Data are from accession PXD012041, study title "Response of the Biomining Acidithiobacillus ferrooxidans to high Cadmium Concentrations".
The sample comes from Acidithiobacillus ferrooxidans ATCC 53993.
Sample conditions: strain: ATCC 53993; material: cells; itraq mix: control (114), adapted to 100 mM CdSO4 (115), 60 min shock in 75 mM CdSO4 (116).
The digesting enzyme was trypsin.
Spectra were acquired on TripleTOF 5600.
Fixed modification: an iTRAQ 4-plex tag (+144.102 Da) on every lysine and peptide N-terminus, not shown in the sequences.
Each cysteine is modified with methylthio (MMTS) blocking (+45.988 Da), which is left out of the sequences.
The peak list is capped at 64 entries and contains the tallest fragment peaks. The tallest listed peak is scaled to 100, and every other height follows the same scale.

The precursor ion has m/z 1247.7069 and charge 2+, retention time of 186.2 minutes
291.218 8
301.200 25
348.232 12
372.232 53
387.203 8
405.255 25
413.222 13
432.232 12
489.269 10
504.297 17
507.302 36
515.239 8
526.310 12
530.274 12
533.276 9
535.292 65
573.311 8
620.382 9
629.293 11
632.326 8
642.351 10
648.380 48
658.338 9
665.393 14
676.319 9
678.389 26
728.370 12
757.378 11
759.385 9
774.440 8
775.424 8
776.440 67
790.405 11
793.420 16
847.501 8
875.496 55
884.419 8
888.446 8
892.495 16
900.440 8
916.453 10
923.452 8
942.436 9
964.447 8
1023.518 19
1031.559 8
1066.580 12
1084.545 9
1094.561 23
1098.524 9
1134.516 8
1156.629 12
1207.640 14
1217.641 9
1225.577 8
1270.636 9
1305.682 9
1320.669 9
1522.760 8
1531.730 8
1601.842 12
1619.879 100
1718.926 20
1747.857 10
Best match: GVAYIQVPTTLLAMVDSSVGGK
Assignment confidence: probable
Formula: C106[13C]6H188N26[15N]2O33S | Calculated mass: 2493.3756 Da | Share of listed intensity explained: 62% | Backbone bonds with an ion: 15 of 21 | Protein: 3-dehydroquinate synthase (aroB, B5EP40) | Position in protein: 121-142 | Taxon: Acidithiobacillus ferrooxidans | Stretches of unproven order: G1-V2, P8-L11, S17-V19
Ion assignments: y(15) (1619.879) | b(6) (776.440) | b(4) (535.292) | b(7) (875.496) | b(3) (372.232) | b(5) (648.380) | a(4) (507.302) | y(6) (678.389) | y(3) (405.255) | b(2) (301.200) | y(10) (1094.561) | y(16) (1718.926) | y(9) (1023.518) | y(8) (892.495) | y(7) (793.420) | y(11) (1207.640) | y(2) (348.232) | b(10)-H2O (1156.629) | y(15)-H2O (1601.842) | a(5) (620.382) | y(1) (291.218)